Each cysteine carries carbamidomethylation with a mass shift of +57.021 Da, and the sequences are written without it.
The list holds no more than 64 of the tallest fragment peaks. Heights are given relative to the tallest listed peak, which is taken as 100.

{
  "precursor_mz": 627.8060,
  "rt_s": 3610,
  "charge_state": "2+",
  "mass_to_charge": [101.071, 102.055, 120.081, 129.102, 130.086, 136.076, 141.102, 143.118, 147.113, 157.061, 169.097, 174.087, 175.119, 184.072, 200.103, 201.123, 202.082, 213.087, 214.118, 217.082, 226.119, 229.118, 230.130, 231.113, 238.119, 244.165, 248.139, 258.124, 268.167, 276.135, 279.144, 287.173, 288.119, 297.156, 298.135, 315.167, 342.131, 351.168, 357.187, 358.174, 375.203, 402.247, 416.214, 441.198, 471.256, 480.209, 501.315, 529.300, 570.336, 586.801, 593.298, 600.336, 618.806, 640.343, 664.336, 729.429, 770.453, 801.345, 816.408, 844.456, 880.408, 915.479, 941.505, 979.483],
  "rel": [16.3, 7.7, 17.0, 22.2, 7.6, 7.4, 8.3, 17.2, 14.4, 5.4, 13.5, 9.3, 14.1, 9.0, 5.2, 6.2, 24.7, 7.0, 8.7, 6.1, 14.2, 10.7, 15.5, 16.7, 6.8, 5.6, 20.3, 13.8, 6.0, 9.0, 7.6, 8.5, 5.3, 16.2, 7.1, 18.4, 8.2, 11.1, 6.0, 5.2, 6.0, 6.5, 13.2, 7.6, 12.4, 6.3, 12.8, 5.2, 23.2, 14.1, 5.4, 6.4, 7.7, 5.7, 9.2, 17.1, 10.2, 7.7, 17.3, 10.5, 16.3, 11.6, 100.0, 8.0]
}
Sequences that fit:
* QFVSEALEGM[Oxidation]K [0.99]
Monoisotopic mass: 1253.5962 Da; Explained intensity: 38%
Assigned peaks:
a1 101.071
immonium E 102.055
immonium F 120.081
y1-H2O 129.102
y1-NH3 130.086
y1 147.113
a2 248.139
b2-H2O 258.124
b2 276.135
y3-CH4SO 287.173
int(SEA) 288.119
y5^2+ 297.156
y3 351.168
b3-H2O 357.187
b3-NH3 358.174
b3 375.203
y4-CH4SO 416.214
y4 480.209
y5-CH4SO 529.300
y5 593.298
y6-CH4SO 600.336
p-H2O^2+ 618.806
y6 664.336
y8-CH4SO 816.408
y8 880.408
y9-CH4SO 915.479
y9 979.483
Likely interfering peptide: NSLPDEVVVQR (2+, m/z 628.34): y1 175.119, b2 202.082, b3 315.167, y3 402.247, y4 501.315, y6 729.429, y7 844.456, y8 941.505

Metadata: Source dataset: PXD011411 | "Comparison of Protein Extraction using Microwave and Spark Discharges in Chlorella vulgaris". Organism(s): Chlorella vulgaris. The proteins were cleaved with trypsin. Fragment spectra were generated by HCD and measured on Q Exactive.